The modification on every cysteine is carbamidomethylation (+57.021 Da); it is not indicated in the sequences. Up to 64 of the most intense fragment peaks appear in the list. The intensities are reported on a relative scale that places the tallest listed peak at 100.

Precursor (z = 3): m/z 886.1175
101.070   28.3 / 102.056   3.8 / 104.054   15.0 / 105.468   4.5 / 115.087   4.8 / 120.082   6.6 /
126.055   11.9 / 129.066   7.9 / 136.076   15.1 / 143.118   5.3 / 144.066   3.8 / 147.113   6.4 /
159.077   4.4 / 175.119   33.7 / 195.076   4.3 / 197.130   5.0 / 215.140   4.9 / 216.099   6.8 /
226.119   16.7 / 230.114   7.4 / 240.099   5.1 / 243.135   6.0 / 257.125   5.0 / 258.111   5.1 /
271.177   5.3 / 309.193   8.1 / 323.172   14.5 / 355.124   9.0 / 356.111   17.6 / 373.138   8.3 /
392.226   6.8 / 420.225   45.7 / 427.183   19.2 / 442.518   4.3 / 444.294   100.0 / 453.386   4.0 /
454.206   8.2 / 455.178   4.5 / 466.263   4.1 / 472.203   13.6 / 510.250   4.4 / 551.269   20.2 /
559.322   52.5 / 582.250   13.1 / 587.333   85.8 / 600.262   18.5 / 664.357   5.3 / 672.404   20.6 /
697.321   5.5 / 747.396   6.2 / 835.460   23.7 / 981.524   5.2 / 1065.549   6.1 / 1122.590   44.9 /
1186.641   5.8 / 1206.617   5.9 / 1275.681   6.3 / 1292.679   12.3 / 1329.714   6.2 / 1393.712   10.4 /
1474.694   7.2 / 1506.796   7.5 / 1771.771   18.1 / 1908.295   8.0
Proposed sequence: QEDVQPPPQMITGIGTEYIN[+0.9840]GVIR
Estimated confidence: high
Chemical formula: C116H186N30O39S; Calculated monoisotopic mass: 2655.3214 Da; Bond coverage: 15 of 23; Precursor neutral mass: 2655.331 Da
Peak annotations: 175.12 (y1), 444.29 (y4), 559.32 (y5), 672.40 (y6), 835.46 (y7), 1065.55 (y9), 1122.59 (y10), 1292.68 (y12), 1393.71 (y13), 1506.80 (y14), 258.11 (b2), 373.14 (b3), 472.20 (b4), 600.26 (b5), 697.32 (b6), 271.18 (y2-NH3), 1275.68 (y12-NH3), 240.10 (b2-H2O), 355.12 (b3-H2O), 356.11 (b3-NH3), 455.18 (b4-NH3), 582.25 (b5-H2O), 101.07 (a1), 230.11 (a2), 159.08 (internal TG), 197.13 (internal IT-H2O), 215.14 (internal IT), 226.12 (internal QP), 323.17 (internal QPP), 420.23 (internal QPPP), 551.27 (internal PPPQM), 102.06 (E immonium), 104.05 (M immonium), 136.08 (Y immonium)

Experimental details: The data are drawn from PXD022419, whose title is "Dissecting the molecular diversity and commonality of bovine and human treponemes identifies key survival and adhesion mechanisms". Proteolytic enzyme: trypsin. Acquired on Q Exactive.